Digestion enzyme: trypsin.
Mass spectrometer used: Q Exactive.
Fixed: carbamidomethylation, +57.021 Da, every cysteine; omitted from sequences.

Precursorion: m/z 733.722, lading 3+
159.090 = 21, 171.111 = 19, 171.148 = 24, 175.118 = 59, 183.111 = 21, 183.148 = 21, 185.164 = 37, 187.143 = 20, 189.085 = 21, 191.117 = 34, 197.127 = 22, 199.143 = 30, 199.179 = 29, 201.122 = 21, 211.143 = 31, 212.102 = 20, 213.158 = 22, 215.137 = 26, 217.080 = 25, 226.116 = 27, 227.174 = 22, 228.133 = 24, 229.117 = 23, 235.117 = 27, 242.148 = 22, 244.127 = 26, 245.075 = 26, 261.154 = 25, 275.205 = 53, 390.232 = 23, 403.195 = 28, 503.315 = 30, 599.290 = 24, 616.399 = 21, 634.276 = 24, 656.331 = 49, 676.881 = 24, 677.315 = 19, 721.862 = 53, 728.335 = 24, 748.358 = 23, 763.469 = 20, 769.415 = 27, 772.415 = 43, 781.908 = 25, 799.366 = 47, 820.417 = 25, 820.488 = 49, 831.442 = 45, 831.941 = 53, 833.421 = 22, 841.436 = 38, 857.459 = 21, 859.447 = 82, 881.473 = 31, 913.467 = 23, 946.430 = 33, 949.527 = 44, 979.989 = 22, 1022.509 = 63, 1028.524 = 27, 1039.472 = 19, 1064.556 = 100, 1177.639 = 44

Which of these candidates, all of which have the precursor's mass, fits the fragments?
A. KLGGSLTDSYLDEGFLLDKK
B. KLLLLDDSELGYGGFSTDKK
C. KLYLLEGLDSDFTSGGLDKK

A fits best.

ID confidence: 0.99
Marked peaks:
228.133: int LGG
275.205: y2
390.232: y3
503.315: y4
616.399: y5
763.469: y6
772.415: b8
820.488: y7
841.436: b9-H2O
859.447: b9
913.467: y16-H2O++
949.527: y8
1022.509: b10
1064.556: y9
1177.639: y10